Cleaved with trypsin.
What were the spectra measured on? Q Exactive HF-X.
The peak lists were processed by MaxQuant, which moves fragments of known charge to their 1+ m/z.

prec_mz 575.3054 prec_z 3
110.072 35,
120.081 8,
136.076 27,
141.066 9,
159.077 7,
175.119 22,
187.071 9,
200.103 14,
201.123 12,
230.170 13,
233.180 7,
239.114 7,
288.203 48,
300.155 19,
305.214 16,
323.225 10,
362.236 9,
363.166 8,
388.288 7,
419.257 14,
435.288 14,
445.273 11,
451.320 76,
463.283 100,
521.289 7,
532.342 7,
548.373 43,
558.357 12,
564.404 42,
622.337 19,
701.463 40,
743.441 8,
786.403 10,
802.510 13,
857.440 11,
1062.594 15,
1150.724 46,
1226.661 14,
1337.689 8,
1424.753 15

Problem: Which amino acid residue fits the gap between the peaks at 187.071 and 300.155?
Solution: The two peaks differ by 113.084; this matches leucine or isoleucine (L/I), residue mass 113.084.

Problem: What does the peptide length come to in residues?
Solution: It contains 12 residues.

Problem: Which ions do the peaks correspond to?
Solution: 110.07 is imm(H), 136.08 is imm(Y), 159.08 is a2, 187.07 is b2, 300.16 is b3, 305.21 is cleaved tag, 363.17 is internal AQY, 451.32 is y1, 564.40 is y2, 701.46 is y3, 802.51 is y4, 1062.59 is y6, 1424.75 is y9

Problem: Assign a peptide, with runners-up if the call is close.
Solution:
- ADIAQYMETHLK(+304.21)	99%